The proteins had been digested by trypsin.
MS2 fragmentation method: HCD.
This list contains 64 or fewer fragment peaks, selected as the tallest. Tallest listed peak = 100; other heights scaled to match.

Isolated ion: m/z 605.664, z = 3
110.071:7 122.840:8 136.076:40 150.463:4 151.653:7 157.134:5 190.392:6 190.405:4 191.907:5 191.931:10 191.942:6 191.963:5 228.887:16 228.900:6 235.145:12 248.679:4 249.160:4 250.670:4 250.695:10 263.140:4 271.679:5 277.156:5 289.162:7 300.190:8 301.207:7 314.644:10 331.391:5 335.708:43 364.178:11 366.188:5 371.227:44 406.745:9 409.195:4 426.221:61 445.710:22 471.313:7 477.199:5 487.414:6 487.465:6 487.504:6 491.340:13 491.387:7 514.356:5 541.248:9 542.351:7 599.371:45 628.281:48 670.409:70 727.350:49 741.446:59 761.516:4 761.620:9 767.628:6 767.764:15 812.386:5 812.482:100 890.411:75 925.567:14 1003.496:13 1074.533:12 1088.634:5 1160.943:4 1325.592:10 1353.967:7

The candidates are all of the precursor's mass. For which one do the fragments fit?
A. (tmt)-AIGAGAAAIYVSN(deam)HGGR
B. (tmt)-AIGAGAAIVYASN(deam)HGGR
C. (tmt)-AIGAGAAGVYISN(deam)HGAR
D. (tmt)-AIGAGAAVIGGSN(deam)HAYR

The answer is (tmt)-AIGAGAAAIYVSN(deam)HGGR, option A.

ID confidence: 99%
Identified fragments:
imm(H) 110.07
imm(Y) 136.08
int. YV-CO 235.15
int. IY-CO 249.16
int. YV 263.14
int. IY 277.16
y3 289.16
b1 301.21
y6++ 314.64
y7++ 364.18
y4-NH3 409.20
y4 426.22
y8++ 445.71
b3 471.31
a4 514.36
y5 541.25
b4 542.35
b5 599.37
y6 628.28
b6 670.41
y7 727.35
b7 741.45
b8 812.48
y8 890.41
b9 925.57
y9 1003.50
y10 1074.53
b10 1088.63